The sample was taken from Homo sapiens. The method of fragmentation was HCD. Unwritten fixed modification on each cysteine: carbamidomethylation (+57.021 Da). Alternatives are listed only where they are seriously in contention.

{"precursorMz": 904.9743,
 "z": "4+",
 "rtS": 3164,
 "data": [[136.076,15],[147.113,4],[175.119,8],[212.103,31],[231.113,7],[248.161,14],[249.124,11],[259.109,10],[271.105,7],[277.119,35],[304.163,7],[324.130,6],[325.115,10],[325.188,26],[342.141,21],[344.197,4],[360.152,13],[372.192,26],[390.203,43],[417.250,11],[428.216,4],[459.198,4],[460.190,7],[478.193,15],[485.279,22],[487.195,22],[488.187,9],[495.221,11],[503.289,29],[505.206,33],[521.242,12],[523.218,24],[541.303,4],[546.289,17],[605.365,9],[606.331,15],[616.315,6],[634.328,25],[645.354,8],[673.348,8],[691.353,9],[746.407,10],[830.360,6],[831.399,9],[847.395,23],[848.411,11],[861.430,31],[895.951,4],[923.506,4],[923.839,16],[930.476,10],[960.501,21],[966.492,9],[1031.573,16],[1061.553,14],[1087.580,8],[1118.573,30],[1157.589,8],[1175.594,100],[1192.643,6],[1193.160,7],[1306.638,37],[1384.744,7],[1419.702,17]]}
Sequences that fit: {"[+42.0106]-ADPRQVREMVEIITKEFILMGGTVDTVELER": 0.90}
Chemical formula: C157H262N42O51S2
Calculated monoisotopic mass: 3615.8641 Da
Precursor mass error: +1.1 ppm
Explained intensity: 41%
Bonds covered: 12 of 30
Residues the ladder does not order: A1-L19
Annotated peaks:
175.119	y1
304.163	y2
372.192	internal-EFI-H2O
390.203	internal-EFI
417.250	y3
503.289	internal-EFIL
546.289	y4
645.354	y5
691.353	b6-H2O
746.407	y6
861.430	y7
895.951	y16-H2O++
960.501	y8
1061.553	y9
1118.573	y10
1157.589	y11-H2O
1175.594	y11
1306.638	y12